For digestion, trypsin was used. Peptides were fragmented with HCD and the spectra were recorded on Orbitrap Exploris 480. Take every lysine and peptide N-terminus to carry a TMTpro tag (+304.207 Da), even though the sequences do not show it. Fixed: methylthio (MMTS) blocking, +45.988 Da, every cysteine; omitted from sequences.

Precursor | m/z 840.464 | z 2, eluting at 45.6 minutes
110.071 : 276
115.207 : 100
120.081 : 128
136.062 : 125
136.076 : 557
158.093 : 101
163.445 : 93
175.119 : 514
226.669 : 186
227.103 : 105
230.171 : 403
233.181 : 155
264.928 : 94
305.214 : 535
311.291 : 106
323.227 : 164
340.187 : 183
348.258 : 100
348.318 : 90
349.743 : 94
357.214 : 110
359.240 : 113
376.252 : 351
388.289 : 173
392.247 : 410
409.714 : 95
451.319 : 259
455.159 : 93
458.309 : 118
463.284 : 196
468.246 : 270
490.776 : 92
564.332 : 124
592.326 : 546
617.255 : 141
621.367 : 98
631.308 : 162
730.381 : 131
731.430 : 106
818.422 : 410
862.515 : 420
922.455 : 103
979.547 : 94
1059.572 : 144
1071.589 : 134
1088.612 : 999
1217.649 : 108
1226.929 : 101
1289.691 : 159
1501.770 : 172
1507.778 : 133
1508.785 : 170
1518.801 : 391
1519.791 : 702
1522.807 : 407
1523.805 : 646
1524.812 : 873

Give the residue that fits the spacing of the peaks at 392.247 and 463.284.
gap=71.037; residue=alanine (A); residue mass=71.037

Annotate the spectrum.
y1 +R = 175.12; y3 +AL = 359.24; y4 +V = 458.31; y5 +Y = 621.37; y7 +LQ = 862.52; y9 +PE = 1088.61; y10 +E = 1217.65; b1 +S = 392.25; b2 +A = 463.28; b3 +E = 592.33; b5 +PE = 818.42; b7 +LQ = 1059.57; y1-17 = 158.09; y9-17 = 1071.59; a3 = 564.33; internal PEL = 340.19; internal PELQ = 468.25; internal PELQY = 631.31; internal PELQYV = 730.38; immonium Y = 136.08; intact tag = 305.21

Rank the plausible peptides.
SAEPELQYVALR, probability 99%

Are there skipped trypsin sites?
No missed cleavages.